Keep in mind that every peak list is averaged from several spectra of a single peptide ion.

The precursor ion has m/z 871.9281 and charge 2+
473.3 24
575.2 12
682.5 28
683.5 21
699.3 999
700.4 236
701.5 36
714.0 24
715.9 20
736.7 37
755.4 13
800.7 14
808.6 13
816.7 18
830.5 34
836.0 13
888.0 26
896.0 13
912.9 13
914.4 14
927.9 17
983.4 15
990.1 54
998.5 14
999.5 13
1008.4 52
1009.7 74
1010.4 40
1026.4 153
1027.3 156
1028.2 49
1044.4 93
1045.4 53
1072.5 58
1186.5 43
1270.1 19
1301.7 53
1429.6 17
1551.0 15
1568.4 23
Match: LTVQDNGC(cam)GVPENAIR
How sure: firm
Next best: none
PTMs: carbamidomethylation on C8
Chemical formula: C71H119N23O26S
Calculated monoisotopic mass: 1741.8417 Da
Organism: Escherichia coli
Residues whose order the peaks leave open: L1-Q4, G7-V10, P11-E12, N13-R16
Peak assignments: {"473.3": "y4", "699.3": "y6", "1072.5": "y10", "1186.5": "y11", "1301.7": "y12", "1044.4": "b10", "1026.4": "b10-H2O", "1027.3": "b10-NH3", "700.4": "y6 M+1", "1028.2": "b10-NH3 M+1", "1045.4": "b10 M+1"}

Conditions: The sample originates from Escherichia coli. Fragmentation type: CID. Low-resolution MS/MS; allow 0.5 m/z on fragment masses.